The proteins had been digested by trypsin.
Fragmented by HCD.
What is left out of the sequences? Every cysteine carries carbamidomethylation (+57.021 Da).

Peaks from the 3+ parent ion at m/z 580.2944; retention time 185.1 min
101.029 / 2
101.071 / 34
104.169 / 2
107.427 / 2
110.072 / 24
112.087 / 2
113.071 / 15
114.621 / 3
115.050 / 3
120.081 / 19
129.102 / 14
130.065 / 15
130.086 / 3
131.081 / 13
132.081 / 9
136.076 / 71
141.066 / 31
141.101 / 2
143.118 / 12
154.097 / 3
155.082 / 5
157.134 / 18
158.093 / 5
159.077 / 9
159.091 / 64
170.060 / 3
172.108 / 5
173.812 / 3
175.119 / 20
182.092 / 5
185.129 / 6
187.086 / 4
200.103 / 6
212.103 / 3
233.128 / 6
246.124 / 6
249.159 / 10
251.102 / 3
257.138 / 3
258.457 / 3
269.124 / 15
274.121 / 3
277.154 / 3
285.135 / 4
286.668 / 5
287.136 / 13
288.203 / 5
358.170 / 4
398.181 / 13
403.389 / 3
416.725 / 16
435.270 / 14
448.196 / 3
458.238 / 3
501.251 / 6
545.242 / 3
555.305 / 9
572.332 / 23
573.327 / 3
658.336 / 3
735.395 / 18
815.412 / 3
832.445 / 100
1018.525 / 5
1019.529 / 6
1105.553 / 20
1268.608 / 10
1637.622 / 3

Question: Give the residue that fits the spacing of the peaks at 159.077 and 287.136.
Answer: The observed gap, 128.059, agrees with the residue mass of glutamine (Q), 128.059.

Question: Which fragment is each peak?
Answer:
175.119 y1
288.203 y2
435.270 y3
572.332 y4
286.668 y4^2
735.395 y5
832.445 y6
416.725 y6^2
1018.525 y7
1105.553 y8
1268.608 y9
159.077 b2
287.136 b3
358.170 b4
158.093 y1-NH3
555.305 y4-NH3
815.412 y6-NH3
501.251 y7-NH3^2
141.066 b2-H2O
269.124 b3-H2O
131.081 a2
157.134 internal-AL-CO
172.108 internal-QA-CO
185.129 internal-AL
200.103 internal-QA
246.124 internal-SW-CO
249.159 internal-LY-CO
251.102 internal-YS
257.138 internal-HF-CO
274.121 internal-SW
277.154 internal-LY
285.135 internal-HF
398.181 internal-PYH
448.196 internal-YHF
658.336 internal-PYHFL
101.071 imm. Q
110.072 imm. H
112.087 imm. R-NH3
120.081 imm. F
136.076 imm. Y
159.091 imm. W
1019.529 y7 isotope

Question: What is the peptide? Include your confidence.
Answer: GTQALYSWPYHFLR
Match probability: 99%
Next best: -

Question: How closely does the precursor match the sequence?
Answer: The deviation from the calculated m/z of 580.2949 is -0.8 ppm.